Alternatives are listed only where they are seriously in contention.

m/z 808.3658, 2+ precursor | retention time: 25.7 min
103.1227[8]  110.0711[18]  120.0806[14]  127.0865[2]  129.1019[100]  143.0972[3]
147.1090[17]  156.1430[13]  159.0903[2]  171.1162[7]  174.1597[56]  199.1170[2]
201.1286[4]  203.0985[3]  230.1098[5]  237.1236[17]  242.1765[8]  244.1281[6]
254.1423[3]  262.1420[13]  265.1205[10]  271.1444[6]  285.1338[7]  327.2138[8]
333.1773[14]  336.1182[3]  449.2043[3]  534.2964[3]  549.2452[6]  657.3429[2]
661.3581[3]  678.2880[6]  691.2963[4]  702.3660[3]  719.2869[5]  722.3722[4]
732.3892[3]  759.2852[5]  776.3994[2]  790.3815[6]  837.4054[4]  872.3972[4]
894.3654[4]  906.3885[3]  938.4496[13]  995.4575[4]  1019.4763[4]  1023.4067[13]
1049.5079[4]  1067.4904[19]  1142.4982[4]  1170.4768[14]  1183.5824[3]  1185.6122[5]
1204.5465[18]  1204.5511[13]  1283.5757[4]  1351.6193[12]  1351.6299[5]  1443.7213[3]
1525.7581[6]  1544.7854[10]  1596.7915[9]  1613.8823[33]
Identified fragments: y2 = 262.1420 | y3 = 333.1773 | y6 = 722.3722 | y7 = 837.4054 | y8 = 938.4496 | y9 = 1067.4904 | y10 = 1204.5465 | y11 = 1351.6193 | b2 = 265.1205 | b4 = 549.2452 | b5 = 678.2880 | b7 = 894.3654 | b8 = 1023.4067 | b9 = 1170.4768 | y1-H2O = 129.1019 | y2-H2O = 244.1281 | a2 = 237.1236 | imm(H) = 110.0711 | imm(F) = 120.0806
Best hit: TYFHETDEFIADK
ID confidence: very high
Modified residues: none; Calculated monoisotopic mass: 1614.7202 Da; Intensity explained: 50%; Cleavages seen: 10 of 12; Residues whose order the peaks leave open: T1-Y2, D12-K13

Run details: Proteolysis: trypsin.